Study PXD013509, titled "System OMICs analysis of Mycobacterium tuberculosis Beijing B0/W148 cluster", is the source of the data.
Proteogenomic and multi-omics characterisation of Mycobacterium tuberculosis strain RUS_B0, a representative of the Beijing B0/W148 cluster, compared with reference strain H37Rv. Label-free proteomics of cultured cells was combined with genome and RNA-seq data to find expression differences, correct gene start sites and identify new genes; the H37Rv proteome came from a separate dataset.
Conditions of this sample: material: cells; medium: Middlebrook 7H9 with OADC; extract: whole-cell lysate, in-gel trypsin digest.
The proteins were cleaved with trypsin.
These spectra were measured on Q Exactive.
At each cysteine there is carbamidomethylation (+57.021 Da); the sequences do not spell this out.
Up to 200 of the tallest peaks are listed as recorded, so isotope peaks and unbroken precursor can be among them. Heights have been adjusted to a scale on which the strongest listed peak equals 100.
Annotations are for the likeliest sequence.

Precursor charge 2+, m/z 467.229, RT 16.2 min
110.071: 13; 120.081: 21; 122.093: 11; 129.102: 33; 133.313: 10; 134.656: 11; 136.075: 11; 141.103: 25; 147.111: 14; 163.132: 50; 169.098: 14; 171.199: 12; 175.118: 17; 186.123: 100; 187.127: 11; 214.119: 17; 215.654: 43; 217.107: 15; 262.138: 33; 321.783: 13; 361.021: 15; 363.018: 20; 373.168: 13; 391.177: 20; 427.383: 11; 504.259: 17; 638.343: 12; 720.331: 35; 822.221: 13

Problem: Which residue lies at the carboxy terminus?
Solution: K, lysine.

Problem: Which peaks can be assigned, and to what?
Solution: y1 +K 147.111, y2 +D 262.138, y3 +E 391.177, y4 +I 504.259, y6 +TD 720.331, b2 +NV 214.119, y1-18 129.102, y3-18 373.168, a2 186.123, a2 M+1 187.127

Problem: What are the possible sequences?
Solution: NVTDIEDK
Probability: 99%

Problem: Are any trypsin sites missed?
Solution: Missed sites: 0.

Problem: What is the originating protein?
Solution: Cysteine--tRNA ligase (cysS, P9WFW1), residues 71 to 78.

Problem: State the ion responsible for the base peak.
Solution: Assignment for m/z 186.123: a2, i.e. the first 2 residues (NV), charge 1+, minus CO.